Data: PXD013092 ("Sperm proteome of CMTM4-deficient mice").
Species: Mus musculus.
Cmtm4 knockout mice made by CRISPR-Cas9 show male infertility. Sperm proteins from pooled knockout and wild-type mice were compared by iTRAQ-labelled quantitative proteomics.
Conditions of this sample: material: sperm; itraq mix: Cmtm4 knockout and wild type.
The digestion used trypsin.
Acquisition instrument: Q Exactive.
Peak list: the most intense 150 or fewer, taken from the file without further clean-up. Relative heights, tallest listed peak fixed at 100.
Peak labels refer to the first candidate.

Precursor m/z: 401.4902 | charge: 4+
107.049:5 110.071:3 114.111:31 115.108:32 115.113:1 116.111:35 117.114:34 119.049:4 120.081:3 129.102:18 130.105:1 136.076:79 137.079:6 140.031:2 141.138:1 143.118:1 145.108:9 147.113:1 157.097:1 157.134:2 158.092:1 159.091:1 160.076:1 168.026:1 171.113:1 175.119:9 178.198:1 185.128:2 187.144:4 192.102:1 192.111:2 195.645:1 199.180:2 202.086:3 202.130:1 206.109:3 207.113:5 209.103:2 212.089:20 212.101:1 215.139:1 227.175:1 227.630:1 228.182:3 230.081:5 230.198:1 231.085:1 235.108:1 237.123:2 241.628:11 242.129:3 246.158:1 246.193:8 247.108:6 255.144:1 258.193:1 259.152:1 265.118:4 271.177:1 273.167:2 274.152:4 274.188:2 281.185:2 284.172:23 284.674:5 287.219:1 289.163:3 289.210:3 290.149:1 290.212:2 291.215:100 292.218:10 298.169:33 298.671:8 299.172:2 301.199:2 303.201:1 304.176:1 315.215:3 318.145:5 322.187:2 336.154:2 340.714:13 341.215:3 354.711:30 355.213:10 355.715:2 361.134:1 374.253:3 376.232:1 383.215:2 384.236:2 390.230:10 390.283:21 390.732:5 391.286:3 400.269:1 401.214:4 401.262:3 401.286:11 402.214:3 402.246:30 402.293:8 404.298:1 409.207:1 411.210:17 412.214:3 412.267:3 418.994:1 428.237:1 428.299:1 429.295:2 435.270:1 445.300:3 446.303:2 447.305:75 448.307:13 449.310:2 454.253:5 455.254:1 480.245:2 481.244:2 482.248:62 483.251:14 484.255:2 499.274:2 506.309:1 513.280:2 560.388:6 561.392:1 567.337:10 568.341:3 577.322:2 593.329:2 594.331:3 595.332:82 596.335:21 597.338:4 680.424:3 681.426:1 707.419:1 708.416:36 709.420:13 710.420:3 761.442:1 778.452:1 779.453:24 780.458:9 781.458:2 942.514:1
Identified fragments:
291.215  y1
390.283  y2
195.645  y2^2+
447.305  y3
560.388  y4
274.152  b1
411.210  b2
206.109  b2^2+
482.248  b3
241.628  b3^2+
595.332  b4
298.169  b4^2+
708.416  b5
354.711  b5^2+
779.453  b6
390.230  b6^2+
942.514  b7
274.188  y1-NH3
429.295  y3-H2O
577.322  b4-H2O
289.163  b4-H2O^2+
761.442  b6-H2O
513.280  b8-H2O^2+
246.158  a1
383.215  a2
454.253  a3
567.337  a4
680.424  a5
129.102  internal-GV-CO
143.118  internal-LG-CO
157.097  internal-GV
157.134  internal-AL-CO
171.113  internal-LG
185.128  internal-AL
187.144  internal-TL-CO
199.180  internal-LL-CO
207.113  internal-AY-CO
209.103  internal-HA
215.139  internal-TL
227.175  internal-LL
235.108  internal-AY
237.123  internal-YT-CO
247.108  internal-YT-H2O
265.118  internal-YT
318.145  internal-AYT-H2O
322.187  internal-HAL
336.154  internal-AYT
435.270  internal-HALL
110.071  imm H
136.076  imm Y
145.108  intact tag
114.111  reporter ion
115.108  reporter ion
115.113  reporter ion
116.111  reporter ion
117.114  reporter ion
130.105  internal-GV-CO M+1
137.079  imm Y M+1
242.129  b3^2+ M+1
292.218  y1 M+1
298.671  b4^2+ M+1
299.172  b4^2+ M+2
355.213  b5^2+ M+1
355.715  b5^2+ M+2
390.732  b6^2+ M+1
391.286  y2 M+1
412.214  b2 M+1
448.307  y3 M+1
449.310  y3 M+2
455.254  a3 M+1
483.251  b3 M+1
484.255  b3 M+2
561.392  y4 M+1
568.341  a4 M+1
596.335  b4 M+1
597.338  b4 M+2
681.426  a5 M+1
709.420  b5 M+1
710.420  b5 M+2
780.458  b6 M+1
781.458  b6 M+2
Proposed sequence: [iTRAQ4plex]-EHALLAYTLGVK[iTRAQ4plex], probability 0.99
Modified residues: an iTRAQ 4-plex tag on the N-terminus and an iTRAQ 4-plex tag on K12
Theoretical neutral mass: 1601.9385 Da
Error: -4.2 ppm
Bond coverage: 11 of 11
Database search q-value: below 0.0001
Measured neutral mass: 1601.932 Da
Order taken from the database: none